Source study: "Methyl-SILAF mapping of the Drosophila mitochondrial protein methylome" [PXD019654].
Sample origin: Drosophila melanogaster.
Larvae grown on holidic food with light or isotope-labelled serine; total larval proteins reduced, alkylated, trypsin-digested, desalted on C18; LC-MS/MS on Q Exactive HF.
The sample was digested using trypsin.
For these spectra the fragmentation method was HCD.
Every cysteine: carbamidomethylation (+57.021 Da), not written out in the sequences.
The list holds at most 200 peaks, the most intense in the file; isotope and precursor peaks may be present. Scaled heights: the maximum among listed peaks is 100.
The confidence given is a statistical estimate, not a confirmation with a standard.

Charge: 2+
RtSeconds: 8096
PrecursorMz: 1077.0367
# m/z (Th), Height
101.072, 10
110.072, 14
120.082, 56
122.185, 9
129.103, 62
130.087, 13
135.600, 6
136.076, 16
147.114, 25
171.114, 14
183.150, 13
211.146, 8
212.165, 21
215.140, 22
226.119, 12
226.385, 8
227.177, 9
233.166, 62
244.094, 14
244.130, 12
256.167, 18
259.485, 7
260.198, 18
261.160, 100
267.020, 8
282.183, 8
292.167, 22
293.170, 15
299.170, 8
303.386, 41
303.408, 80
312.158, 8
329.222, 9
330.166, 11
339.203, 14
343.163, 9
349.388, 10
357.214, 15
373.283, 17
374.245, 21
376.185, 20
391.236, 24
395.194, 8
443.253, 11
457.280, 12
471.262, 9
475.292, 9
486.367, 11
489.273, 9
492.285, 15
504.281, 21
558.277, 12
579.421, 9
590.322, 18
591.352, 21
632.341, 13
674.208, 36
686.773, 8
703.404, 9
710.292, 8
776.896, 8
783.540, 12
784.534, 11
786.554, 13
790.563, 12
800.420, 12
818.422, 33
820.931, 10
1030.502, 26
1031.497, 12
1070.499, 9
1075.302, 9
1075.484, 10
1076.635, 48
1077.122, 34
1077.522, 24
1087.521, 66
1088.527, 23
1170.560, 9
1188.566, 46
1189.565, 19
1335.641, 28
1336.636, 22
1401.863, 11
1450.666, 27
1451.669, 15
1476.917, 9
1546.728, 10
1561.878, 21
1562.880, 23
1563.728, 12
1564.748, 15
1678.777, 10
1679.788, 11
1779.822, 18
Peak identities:
m/z 147.114: y1 +K
m/z 376.185: y3 +DN
m/z 504.281: y4 +K
m/z 632.341: y5 +Q
m/z 1030.502: y8 +PDW
m/z 1087.521: y9 +G
m/z 1188.566: y10 +T
m/z 1450.666: y12 +DF
m/z 1563.728: y13 +L
m/z 1678.777: y14 +D
m/z 1779.822: y15 +T
m/z 261.160: b2 +FL
m/z 374.245: b3 +L
m/z 475.292: b4 +T
m/z 590.322: b5 +D
m/z 703.404: b6 +L
m/z 818.422: b7 +D
m/z 1335.641: b12
m/z 129.103: y1-H2O
m/z 130.087: y1-NH3
m/z 244.130: y2-NH3
m/z 1070.499: y9-NH3
m/z 1170.560: y10-H2O
m/z 1546.728: y13-NH3
m/z 457.280: b4-H2O
m/z 800.420: b7-H2O
m/z 233.166: a2
m/z 215.140: int LT
m/z 227.177: int LL
m/z 312.158: int LTD-H2O
m/z 330.166: int LTD
m/z 443.253: int LLTD
m/z 101.072: immonium Q
m/z 120.082: immonium F
m/z 1031.497: y8+i
m/z 1088.527: y9+i
m/z 1189.565: y10+i
m/z 1336.636: b12+i
m/z 1451.669: y12+i
m/z 1679.788: y14+i
Top candidate: FLLTDLDFTGPDWQKDNK
Reliability: 0.99
Also possible: none found
Mods: none
Molecular formula: C99H145N23O31
Theoretical neutral mass: 2152.0477 Da
Error: +5.2 ppm
Matched intensity: 52%
Bonds covered: 14 of 17
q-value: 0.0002
Neutral mass: 2152.059 Da